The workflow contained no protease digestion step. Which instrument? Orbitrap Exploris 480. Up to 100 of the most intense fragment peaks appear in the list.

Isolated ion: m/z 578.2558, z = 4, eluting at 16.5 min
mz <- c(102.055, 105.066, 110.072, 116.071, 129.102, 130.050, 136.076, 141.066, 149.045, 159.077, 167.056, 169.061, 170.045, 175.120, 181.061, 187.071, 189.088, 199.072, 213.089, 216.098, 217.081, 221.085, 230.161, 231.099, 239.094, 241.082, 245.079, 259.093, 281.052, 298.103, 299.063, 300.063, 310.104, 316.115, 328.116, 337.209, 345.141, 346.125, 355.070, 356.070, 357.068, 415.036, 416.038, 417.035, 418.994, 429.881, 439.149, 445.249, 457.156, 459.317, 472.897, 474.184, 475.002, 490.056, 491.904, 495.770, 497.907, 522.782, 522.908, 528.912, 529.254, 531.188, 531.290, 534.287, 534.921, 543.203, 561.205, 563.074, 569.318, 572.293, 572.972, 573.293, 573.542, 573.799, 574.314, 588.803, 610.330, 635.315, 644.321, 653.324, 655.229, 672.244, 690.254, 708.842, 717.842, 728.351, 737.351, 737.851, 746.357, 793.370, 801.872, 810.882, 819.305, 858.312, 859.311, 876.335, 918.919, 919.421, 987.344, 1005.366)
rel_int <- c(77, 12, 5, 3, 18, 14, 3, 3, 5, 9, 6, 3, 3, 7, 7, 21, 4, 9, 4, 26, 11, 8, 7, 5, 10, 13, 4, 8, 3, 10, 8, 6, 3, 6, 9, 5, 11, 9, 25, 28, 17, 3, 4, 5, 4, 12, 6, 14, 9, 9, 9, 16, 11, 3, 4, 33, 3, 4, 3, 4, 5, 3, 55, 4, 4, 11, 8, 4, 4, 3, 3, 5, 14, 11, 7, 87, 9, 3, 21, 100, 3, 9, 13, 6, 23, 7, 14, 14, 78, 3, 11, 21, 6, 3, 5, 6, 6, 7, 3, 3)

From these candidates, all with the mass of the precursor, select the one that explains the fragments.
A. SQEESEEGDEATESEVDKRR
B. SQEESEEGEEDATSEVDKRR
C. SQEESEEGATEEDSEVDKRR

Result: B, SQEESEEGEEDATSEVDKRR.

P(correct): 99%
Assignments: y11++ 653.324, y10++ 588.803, y13++ 746.357, E immonium 102.055, y9++ 531.290, y8++ 495.770, b2 216.098, y12++ 717.842, int. EG 187.071, y14++ 810.882, y11-H2O++ 644.321, b4 474.184, y7++ 445.249, y13-NH3++ 737.851, y13-H2O++ 737.351, int. EE-H2O 241.082, b6 690.254, int. ES 217.081, b5-H2O 543.203, b3 345.141, y14-H2O++ 801.872, int. EEG-H2O 298.103, b6-H2O 672.244, b3-NH3 328.116, y3 459.317, b2-NH3 199.072, b4-NH3 457.156, int. EG-CO 159.077, int. EES 346.125, int. EE 259.093, y3++ 230.161, y16++ M+1 919.421, y1 175.120, y12-H2O++ 708.842, int. EEG 316.115, y16++ 918.919, b7 819.305, int. EE-CO 231.099, y5++ 337.209, y9-NH3++ 522.782, int. ED 245.079, int. TS 189.088, int. EG-H2O 169.061, y13+++ 497.907, b9-H2O 987.344, b9 1005.366, b8-H2O 858.312